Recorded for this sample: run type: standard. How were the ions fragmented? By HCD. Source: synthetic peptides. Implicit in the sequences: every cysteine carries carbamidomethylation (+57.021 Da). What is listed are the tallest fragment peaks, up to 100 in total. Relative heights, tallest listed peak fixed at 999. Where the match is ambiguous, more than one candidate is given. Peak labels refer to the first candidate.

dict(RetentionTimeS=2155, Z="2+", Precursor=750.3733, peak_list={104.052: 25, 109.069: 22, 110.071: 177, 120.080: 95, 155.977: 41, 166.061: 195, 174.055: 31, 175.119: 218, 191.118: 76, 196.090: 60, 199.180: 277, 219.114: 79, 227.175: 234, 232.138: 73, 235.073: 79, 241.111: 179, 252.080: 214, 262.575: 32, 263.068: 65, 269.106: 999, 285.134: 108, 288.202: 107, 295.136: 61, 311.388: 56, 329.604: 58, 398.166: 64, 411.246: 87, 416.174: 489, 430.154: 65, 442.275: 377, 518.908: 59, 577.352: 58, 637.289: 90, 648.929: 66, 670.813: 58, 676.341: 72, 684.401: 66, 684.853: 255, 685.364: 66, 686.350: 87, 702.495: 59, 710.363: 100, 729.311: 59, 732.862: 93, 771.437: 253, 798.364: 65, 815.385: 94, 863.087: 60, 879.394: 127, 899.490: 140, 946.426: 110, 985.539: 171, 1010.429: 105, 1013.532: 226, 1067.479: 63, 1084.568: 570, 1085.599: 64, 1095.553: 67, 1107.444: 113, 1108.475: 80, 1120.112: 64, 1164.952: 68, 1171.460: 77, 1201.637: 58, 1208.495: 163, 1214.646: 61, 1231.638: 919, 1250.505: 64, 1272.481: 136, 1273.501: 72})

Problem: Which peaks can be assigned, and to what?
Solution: y1 at 175.119 | y2 at 232.138 | y4 at 442.275 | y6 at 684.401 | y7 at 771.437 | y8 at 899.490 | y9 at 1013.532 | y10 at 1084.568 | y11 at 1231.638 | y12(2+) at 684.853 | b2 at 269.106 | b3 at 416.174 | b6 at 729.311 | y12-17(2+) at 676.341 | b3-18 at 398.166 | a2 at 241.111 | FA-28 internal at 191.118 | FA internal at 219.114 | HF internal at 285.134 | imm M at 104.052 | imm H at 110.071 | imm F at 120.080

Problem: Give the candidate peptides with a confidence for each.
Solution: MHFANQSIEPLGR
Confidence: 99%
Next best: none